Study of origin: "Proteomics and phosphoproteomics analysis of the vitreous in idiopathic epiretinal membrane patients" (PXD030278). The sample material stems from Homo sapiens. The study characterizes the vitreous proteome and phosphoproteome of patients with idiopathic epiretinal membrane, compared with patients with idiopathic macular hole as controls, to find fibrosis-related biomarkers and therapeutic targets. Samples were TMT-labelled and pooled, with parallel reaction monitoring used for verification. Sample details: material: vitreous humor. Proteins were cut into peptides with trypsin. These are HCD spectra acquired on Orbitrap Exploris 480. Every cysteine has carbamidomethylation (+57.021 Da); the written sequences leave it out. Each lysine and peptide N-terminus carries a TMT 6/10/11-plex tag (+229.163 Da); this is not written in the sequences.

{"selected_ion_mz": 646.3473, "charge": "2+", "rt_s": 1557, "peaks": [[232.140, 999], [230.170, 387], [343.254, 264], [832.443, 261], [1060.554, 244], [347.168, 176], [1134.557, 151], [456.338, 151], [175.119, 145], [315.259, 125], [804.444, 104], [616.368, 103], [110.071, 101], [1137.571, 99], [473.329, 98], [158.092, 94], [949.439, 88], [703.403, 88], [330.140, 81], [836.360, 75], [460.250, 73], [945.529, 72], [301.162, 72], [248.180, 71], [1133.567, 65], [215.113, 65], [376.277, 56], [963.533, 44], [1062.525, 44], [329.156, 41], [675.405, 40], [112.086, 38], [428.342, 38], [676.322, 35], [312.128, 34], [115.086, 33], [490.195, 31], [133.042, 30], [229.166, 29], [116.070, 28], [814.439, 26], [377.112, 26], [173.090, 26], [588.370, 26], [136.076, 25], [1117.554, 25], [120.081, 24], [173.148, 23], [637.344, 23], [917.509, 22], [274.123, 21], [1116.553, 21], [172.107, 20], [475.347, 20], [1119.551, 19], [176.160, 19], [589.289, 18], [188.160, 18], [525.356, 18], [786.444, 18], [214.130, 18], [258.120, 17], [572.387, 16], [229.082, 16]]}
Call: LICSELN(deam)GR
Confidence: confident
Modified residues: deamidation on N7
Formula: C51[13C]4H95N14[15N]O18S
Calculated monoisotopic mass: 1290.6805 Da
Mass error: -0.3 ppm
Share of listed intensity explained: 76%
Bond coverage: 8 of 8
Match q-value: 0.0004
Protein: Calsyntenin-1 (CLSTN1, O94985)
Observed mass: 1290.680 Da
Annotated peaks: immonium R-NH3 112.086; immonium C(cam) 133.042; y1-NH3 158.092; y1 175.119; y2-H2O 214.130; y2-NH3 215.113; whole tag 230.170; y2 232.140; int IC 274.123; a1 315.259; y3-H2O 329.156; y3-NH3 330.140; b1 343.254; y3 347.168; int CSE 377.112; a2 428.342; b2 456.338; y4 460.250; int ICSE 490.195; a3 588.370; y5 589.289; b3 616.368; parent-H2O++ 637.344; a4 675.405; y6 676.322; b4 703.403; a5 804.444; b5-H2O 814.439; b5 832.443; y7 836.360; b6 945.529; y8 949.439; b7 1060.554